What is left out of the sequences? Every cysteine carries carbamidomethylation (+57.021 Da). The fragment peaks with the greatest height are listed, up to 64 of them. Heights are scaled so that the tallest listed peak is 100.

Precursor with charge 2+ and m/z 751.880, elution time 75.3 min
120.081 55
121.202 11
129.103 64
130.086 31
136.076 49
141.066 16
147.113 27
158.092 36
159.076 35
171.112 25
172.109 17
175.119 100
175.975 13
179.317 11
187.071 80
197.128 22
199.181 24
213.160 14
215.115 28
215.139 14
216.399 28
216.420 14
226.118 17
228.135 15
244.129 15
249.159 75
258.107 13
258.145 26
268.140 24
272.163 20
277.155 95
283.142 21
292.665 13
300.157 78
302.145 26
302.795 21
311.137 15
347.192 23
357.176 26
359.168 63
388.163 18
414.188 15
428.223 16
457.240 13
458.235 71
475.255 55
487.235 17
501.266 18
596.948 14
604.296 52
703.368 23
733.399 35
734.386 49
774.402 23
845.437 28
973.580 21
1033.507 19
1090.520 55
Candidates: {"GEILGGMAAVEQAEK": "99%"}
Modified residues: none
Calculated monoisotopic mass: 1501.7446 Da
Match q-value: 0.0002
Protein match: Small ribosomal subunit protein uS3 (rpsC, B4F1J0)
Residues: 205-219
Species: Proteus mirabilis
Measured neutral mass: 1501.745 Da
Order not shown by the fragments: G1-E2, G6-M7, A13-E14
Fragment annotation: 147.11 y1 +K, 347.19 y3 +AE, 475.26 y4 +Q, 604.30 y5 +E, 703.37 y6 +V, 774.40 y7 +A, 845.44 y8 +A, 1033.51 y10 +GM, 1090.52 y11 +G, 187.07 b2 +GE, 300.16 b3 +I, 129.10 y1-H2O, 130.09 y1-NH3, 258.15 y2-H2O, 457.24 y4-H2O, 159.08 a2, 272.16 a3, 228.14 int. LGG, 357.18 int. VEQ

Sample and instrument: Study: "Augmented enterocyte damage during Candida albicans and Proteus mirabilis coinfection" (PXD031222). Species in the dataset: Candida albicans and Proteus mirabilis HI4320. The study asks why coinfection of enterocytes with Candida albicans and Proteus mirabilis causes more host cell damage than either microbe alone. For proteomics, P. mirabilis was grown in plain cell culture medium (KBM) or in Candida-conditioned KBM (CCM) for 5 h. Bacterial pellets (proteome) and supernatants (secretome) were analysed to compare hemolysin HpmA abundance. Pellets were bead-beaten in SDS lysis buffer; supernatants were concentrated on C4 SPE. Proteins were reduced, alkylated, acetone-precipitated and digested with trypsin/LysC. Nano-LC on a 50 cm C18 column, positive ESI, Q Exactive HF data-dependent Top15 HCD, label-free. Conditions of this sample: strain: HI4320; medium: KBM cell culture medium; treatment: none (unconditioned medium); time: 5 h. The peptides result from digestion with trypsin. MS used: Q Exactive HF.